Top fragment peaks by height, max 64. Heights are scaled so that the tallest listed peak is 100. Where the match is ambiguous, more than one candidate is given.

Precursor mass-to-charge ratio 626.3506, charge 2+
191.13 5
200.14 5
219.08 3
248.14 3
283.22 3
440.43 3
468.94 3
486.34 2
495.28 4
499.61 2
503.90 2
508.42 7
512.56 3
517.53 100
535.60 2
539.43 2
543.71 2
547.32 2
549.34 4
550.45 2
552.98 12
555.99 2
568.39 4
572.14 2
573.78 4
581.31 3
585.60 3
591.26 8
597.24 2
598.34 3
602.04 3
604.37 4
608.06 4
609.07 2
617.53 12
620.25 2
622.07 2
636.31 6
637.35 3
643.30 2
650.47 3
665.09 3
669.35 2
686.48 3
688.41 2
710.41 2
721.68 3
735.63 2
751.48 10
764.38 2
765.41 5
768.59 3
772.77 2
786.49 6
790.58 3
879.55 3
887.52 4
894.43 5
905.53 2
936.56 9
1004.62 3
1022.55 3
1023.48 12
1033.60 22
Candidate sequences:
1. FAPGKTTTTVTK 99%
PTMs: none
Calculated monoisotopic mass: 1250.6871 Da
Share of listed intensity explained: 57%
Cleavages seen: 9 of 11
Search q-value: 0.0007
Protein: LIM domain-binding protein 3 isoform X1 (LDB3, A0A6J0ULN4)
Organism: Pogona vitticeps
Identified fragments: 517.53 is y10++; 1033.60 is y10; 617.53 is p-H2O++; 552.98 is y11++; 751.48 is y7; 936.56 is y9; 786.49 is b8-H2O; 191.13 is a2; 549.34 is y5; 887.52 is b9-H2O; 248.14 is y2; 879.55 is y8; 650.47 is y6; 219.08 is b2; 1004.62 is b10; 905.53 is b9; 550.45 is y5 isotope

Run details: The biological source of the sample is Pogona vitticeps. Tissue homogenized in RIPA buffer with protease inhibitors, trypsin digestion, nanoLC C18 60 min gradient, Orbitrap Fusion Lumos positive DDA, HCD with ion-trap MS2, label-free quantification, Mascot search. Proteins were digested with trypsin. The spectra were recorded on Orbitrap Fusion Lumos. Fragment m/z values are accurate only to about 0.5.